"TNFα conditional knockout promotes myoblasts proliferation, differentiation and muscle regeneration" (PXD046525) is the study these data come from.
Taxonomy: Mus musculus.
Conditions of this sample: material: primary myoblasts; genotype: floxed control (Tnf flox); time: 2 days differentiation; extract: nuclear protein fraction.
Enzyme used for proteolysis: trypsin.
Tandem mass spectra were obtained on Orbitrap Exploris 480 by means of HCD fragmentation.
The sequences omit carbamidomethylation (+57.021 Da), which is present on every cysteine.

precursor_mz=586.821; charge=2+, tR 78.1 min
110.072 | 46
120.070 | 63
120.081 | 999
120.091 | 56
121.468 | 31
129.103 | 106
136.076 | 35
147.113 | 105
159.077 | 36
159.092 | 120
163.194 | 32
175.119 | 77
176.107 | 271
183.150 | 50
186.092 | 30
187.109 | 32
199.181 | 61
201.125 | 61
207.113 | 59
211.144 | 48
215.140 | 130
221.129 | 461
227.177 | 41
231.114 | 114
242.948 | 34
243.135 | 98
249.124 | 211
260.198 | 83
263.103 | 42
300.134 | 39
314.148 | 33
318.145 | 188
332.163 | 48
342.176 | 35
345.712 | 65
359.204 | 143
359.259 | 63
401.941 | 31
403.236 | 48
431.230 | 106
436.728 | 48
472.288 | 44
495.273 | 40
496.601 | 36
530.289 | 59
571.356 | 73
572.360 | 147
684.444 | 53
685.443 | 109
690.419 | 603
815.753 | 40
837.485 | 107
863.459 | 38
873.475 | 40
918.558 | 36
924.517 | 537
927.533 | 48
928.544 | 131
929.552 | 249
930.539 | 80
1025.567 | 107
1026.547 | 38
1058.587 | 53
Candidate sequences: {"FTSFPSFVLK": "99%"}
Modified residues: none | Formula: C59H85N11O14 | Bonds covered: 6 of 9 | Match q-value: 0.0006 | Protein match: Leucine-rich repeat serine/threonine-protein kinase 2 (Lrrk2, Q5S006) | Position in protein: 1047-1056 | Organism: Mus musculus
Matched peaks:
mz,ion
147.113,y1+ +K
260.198,y2+ +L
690.419,y6+
345.712,y6++
837.485,y7+ +F
924.517,y8+ +S
1025.567,y9+ +T
249.124,b2+ +FT
129.103,y1-H2O+
231.114,b2-H2O+
318.145,b3-H2O+
221.129,a2+
314.148,int SFP-H2O
332.163,int SFP
431.230,int PSFV
120.081,imm F